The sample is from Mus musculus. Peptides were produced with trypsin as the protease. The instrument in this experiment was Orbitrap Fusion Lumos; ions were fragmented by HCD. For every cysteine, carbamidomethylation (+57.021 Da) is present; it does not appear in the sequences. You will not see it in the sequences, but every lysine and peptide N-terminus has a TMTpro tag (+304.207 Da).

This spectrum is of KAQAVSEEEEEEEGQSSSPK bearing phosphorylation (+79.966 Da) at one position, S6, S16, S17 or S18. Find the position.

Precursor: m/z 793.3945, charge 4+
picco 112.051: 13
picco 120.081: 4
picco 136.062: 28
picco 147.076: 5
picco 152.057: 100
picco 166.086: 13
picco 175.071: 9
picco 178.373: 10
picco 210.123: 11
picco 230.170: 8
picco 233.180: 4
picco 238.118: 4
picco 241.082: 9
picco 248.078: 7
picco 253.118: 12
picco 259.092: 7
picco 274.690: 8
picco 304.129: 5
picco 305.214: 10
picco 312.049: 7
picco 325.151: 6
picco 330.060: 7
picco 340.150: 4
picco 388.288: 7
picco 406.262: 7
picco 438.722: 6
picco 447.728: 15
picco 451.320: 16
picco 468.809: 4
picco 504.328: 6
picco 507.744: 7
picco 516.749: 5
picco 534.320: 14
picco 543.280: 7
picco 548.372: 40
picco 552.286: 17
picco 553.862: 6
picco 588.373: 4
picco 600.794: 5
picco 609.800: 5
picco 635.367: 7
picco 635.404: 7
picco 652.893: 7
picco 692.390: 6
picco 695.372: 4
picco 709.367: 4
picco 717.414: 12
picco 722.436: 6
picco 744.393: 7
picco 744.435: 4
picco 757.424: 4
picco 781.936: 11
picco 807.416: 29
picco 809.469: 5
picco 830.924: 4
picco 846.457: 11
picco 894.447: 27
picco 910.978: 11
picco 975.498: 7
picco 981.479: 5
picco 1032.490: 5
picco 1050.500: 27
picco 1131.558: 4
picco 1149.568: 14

The modification is placed on S6, which gives KAQAVS(ph)EEEEEEEGQSSSPK. The evidence from y5 at 809.469 and b9²⁺ at 830.924 fits S6 and not S16. Evidence: y4 at 722.436, y5 at 809.469 and b9²⁺ at 830.924. Fits S6. Does not fit S17. Evidence: y3 at 635.404, y4 at 722.436 and y5 at 809.469. Fits S6. Does not fit S18.

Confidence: 0.99
Peaks accounted for:
  274.690 y2²⁺
  305.214 tag ion
  451.320 y1
  468.809 b3²⁺
  504.328 b4²⁺
  548.372 y2
  553.862 b5²⁺
  588.373 b6-H3PO4²⁺
  635.404 y3
  652.893 b7-H3PO4²⁺
  717.414 b8-H3PO4²⁺
  722.436 y4
  781.936 b9-H3PO4²⁺
  809.469 y5
  830.924 b9²⁺
  846.457 b10-H3PO4²⁺
  910.978 b11-H3PO4²⁺
  975.498 b12-H3PO4²⁺